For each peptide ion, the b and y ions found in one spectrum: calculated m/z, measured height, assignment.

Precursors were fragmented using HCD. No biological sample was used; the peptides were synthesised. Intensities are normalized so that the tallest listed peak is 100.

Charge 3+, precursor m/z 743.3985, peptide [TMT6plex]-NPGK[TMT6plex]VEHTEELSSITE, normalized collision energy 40
148.0604	46	y1
249.1081	56	y2
344.2131	46	b1
428.2763	13	b4 2+
441.2659	41	b2
477.8105	28	b5 2+
542.3318	100	b6 2+
610.8612	70	b7 2+
661.3851	22	b8 2+
725.9064	55	b9 2+
790.4277	74	b10 2+
846.9697	15	b11 2+
890.4857	9	b12 2+

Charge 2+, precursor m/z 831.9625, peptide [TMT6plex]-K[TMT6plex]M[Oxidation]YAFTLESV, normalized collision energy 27
118.0863	1	y1
205.1183	4	y2
334.1609	2	y3
447.2449	1	y4
548.2926	1	y5
558.3198	11	b5 2+
587.4281	2	b1
608.8436	25	b6 2+
665.3857	39	b7 2+
695.3610	1	y6
729.9070	100	b8 2+
773.4230	50	b9 2+
968.5640	3	b4
1115.6323	3	b5
1216.6801	2	b6
1329.7642	1	b7
1458.8066	1	b8

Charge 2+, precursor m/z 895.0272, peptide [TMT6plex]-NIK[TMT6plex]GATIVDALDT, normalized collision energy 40
120.0655	1	y1
235.0925	5	y2
344.2131	16	b1
457.2972	11	b2
522.3343	79	b6 2+
578.8763	32	b7 2+
628.4105	14	b8 2+
685.9240	100	b9 2+
721.4426	6	b10 2+
814.5551	5	b3
835.4981	2	b12 2+
871.5765	5	b4
942.6136	6	b5
1043.6614	8	b6
1156.7454	2	b7
1370.8408	4	b9
1441.8779	1	b10

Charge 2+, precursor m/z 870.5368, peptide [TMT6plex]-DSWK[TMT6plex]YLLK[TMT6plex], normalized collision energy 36
345.1971	22	b1
376.2757	76	y1
432.2292	14	b2
489.3598	37	y2
569.8185	10	b5 2+
602.4438	20	y3
626.3605	17	b6 2+
654.9258	10	y6 2+
682.9026	11	b7 2+
698.4418	100	y7 2+
765.5072	28	y4
975.5664	26	b4
1122.7651	11	y5
1138.6298	24	b5
1251.7137	25	b6
1364.7979	23	b7
1395.8765	13	y7

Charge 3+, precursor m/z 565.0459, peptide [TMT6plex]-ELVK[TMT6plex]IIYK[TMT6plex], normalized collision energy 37
359.2128	61	b1
376.2757	62	y1
464.8152	75	b4 2+
472.2969	45	b2
521.3572	100	b5 2+
539.3391	99	y2
561.8862	56	y5 2+
571.3653	45	b3
577.8993	91	b6 2+
611.4204	35	y6 2+
652.4232	75	y3
659.4310	34	b7 2+
667.9624	59	y7 2+
765.5072	46	y4
928.6232	7	b4
1041.7073	4	b5
1154.7913	5	b6

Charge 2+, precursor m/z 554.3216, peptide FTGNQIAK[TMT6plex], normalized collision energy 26
249.1234	11	b2
344.7314	2	y4 2+
376.2757	25	y1
420.1878	10	b4
447.3128	100	y2
480.7874	7	y7 2+
548.2463	14	b5
560.3969	48	y3
661.3304	7	b6
688.4555	13	y4
802.4984	3	y5
859.5199	13	y6

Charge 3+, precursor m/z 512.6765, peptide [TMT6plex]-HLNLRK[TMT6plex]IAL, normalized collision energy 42
132.1019	11	y1
184.1182	11	b1 2+
203.1390	12	y2
240.6602	4	b2 2+
297.6817	61	b3 2+
354.2237	9	b4 2+
367.2291	100	b1
415.2947	5	y5 2+
432.2743	20	b5 2+
471.8367	8	y6 2+
480.3132	38	b2
528.8582	19	y7 2+
585.4002	34	y8 2+
594.3561	44	b3
610.9033	6	b6 2+
673.4810	19	y4
707.4402	15	b4
863.5413	10	b5
942.6661	3	y6
1056.7091	5	y7
1169.7931	7	y8

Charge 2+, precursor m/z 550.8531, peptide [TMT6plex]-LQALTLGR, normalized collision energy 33
175.1190	100	y1
232.1404	18	y2
343.2543	93	b1
345.2245	13	y3
446.2722	14	y4
471.3128	44	b2
559.3562	18	y5
630.3933	29	y6
655.4340	56	b4
756.4817	64	b5
758.4519	66	y7
869.5658	19	b6
926.5872	26	b7

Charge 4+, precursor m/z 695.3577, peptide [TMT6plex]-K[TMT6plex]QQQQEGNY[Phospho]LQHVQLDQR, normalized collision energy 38
175.1190	14	y1
294.2177	2	b1 2+
303.1775	100	y2
358.2470	5	b2 2+
418.2045	6	y3
422.2763	7	b3 2+
448.2408	15	y7 2+
486.3055	10	b4 2+
531.2885	8	y4
550.3348	13	b5 2+
587.4281	2	b1
614.8561	16	b6 2+
643.3669	10	b7 2+
659.3471	47	y5
674.3384	17	b12 3+
700.3884	42	b8 2+
707.3612	6	b13 3+
750.0474	7	b14 3+
758.4155	32	y6
775.8592	2	y12 2+
787.7421	2	b15 3+
821.9031	34	b9 2+
826.0844	17	b16 3+
878.4452	20	b10 2+
895.4744	17	y7
942.4745	23	b11 2+
1023.5330	7	y8